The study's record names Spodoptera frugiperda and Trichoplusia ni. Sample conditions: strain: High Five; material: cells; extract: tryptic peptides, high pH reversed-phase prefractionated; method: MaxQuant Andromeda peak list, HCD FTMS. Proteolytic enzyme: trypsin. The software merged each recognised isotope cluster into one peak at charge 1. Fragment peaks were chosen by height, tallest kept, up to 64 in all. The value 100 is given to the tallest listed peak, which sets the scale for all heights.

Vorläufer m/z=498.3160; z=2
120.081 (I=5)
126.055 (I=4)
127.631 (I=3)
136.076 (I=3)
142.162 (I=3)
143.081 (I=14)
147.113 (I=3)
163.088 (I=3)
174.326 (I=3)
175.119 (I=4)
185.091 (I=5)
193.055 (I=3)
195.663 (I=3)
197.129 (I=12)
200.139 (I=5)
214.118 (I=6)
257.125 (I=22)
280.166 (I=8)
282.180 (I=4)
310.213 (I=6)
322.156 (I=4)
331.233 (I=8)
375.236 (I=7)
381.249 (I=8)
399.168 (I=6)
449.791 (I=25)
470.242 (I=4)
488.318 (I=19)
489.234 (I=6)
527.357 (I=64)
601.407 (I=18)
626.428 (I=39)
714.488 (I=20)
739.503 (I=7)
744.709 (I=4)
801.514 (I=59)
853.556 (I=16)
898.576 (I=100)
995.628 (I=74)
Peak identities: y_1 +R = 175.119, y_3 +LS = 375.236, y_4 +L = 488.318, y_5 +L = 601.407, y_6 +L = 714.488, y_7 +S = 801.514, y_8 +P = 898.576, y_8++ = 449.791, p = 995.628, internal-PS = 185.091
Match: PPSLLLLSR
How sure: almost certain
Modified residues: none
Theoretical neutral mass: 994.6175 Da
Cleavages seen: 7 of 8
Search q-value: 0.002
Order not fixed by the main ion series: L7-S8